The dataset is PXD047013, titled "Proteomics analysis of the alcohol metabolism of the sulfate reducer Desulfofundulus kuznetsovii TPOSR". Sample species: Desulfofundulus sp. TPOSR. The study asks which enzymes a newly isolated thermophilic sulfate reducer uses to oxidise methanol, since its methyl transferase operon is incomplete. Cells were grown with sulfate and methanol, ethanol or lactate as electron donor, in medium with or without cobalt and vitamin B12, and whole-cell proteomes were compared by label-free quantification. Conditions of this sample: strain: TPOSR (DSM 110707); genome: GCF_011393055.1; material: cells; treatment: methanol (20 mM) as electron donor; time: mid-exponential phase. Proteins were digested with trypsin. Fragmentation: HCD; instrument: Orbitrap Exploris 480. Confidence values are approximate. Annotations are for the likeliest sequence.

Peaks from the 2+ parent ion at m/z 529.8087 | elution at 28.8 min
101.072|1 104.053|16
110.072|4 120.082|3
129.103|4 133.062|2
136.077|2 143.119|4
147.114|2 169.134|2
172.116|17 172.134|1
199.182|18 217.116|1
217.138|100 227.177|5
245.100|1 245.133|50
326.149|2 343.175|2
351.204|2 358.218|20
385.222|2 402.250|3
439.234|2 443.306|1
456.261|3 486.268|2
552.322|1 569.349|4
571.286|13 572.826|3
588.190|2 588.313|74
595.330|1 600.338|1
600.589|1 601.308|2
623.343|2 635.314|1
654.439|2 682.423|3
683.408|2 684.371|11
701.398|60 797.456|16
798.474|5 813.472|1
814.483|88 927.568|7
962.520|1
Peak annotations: 104.053 M immonium, 133.062 y1, 199.182 internal IL-CO, 217.138 a2, 227.177 internal IL, 245.133 b2, 343.175 internal GER, 351.204 y6++, 358.218 b3, 385.222 y3-NH3, 402.250 y3, 456.261 internal IGER, 571.286 y5-NH3, 588.313 y5, 684.371 y6-NH3, 701.398 y6, 797.456 y7-NH3, 813.472 b7, 814.483 y7, 927.568 y8
Match: MILIGERIN, 99%
PTMs: none
Elemental formula: C46H83N13O13S
Monoisotopic mass: 1057.5954 Da
Mass error: +7.0 ppm
Backbone bonds with an ion: 7 of 8
Neutral mass: 1057.603 Da